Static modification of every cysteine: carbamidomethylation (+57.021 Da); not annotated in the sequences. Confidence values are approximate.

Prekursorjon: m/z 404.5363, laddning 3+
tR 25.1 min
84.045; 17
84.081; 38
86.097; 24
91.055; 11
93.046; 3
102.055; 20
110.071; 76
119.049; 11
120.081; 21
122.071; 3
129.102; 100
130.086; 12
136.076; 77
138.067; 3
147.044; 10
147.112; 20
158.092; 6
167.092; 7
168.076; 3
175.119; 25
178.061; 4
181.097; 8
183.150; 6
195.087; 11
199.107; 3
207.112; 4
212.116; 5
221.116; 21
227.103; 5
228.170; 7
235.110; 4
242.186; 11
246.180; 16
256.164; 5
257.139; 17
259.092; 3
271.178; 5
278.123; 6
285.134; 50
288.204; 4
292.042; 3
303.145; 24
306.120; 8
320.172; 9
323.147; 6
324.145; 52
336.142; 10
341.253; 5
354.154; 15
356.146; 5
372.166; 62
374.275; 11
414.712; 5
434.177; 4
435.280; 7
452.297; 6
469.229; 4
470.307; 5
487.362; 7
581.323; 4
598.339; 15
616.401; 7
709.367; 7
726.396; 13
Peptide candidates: {"YQGHQYFLR": "good"}
PTMs: none | Termini: one end was not made by the enzyme | Stretches of unproven order: Y1-H4
Annotation: y1 at 175.119; y2 at 288.204; y3 at 435.280; y4 at 598.339; y5 at 726.396; y1-NH3 at 158.092; y2-NH3 at 271.178; y5-NH3 at 709.367; internal QGH at 323.147; immonium Q-NH3 at 84.045; immonium L/I at 86.097; immonium H at 110.071; immonium F at 120.081; immonium Y at 136.076

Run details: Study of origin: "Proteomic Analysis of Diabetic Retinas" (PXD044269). The sample derives from Mus musculus. The sample: strain: C57BL/6J; material: retina; extract: global proteome (no glycan enrichment). Protease: trypsin. Instrument: LTQ Orbitrap Velos (fragmentation by HCD).